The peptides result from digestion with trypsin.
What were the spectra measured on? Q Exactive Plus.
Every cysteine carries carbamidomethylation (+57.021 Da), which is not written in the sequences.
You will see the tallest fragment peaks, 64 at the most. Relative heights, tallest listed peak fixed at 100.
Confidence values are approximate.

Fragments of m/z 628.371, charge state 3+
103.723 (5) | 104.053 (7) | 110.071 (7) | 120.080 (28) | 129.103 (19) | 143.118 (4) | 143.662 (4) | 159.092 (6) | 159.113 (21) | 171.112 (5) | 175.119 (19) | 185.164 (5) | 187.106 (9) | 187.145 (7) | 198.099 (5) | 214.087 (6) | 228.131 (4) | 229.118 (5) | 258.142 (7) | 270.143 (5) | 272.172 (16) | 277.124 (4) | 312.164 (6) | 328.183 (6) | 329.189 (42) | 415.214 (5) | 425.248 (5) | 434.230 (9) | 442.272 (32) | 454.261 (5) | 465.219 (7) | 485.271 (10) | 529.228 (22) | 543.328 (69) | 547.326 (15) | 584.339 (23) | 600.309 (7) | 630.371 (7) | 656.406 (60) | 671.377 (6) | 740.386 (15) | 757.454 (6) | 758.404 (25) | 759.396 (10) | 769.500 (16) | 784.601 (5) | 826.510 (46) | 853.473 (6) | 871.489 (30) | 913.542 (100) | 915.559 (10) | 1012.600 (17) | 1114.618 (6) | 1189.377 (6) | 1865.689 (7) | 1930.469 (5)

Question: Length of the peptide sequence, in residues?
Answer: Residues: 19.

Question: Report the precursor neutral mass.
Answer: 1882.091 Da, calculated as (m/z − 1.00728) × 3.

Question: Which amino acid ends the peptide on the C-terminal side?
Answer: R, that is, arginine.

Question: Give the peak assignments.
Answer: 175.119: y1 +R, 272.172: y2 +P, 329.189: y3 +G, 442.272: y4 +I, 543.328: y5 +T, 656.406: y6 +L, 769.500: y7 +L, 826.510: y8 +G, 913.542: y9 +S, 1012.600: y10 +V, 485.271: b5, 584.339: b6 +V, 671.377: b7 +S, 758.404: b8 +S, 871.489: b9 +L, 1114.618: b12 +VSG, 312.164: y3-NH3, 425.248: y4-NH3, 120.080: b3-H2O²⁺, 740.386: b8-H2O, 853.473: b9-H2O, 143.118: internal GL-CO, 159.113: internal VS-CO, 171.112: internal GL, 187.106: internal VS, 229.118: internal DL

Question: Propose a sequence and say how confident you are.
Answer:
- AGKDLVSSLVSGLLTIGPR [99%]

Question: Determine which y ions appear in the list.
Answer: y1, y2, y3, y4, y5, y6, y7, y8, y9 and y10.

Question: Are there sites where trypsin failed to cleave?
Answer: Missed sites: 1, after K3.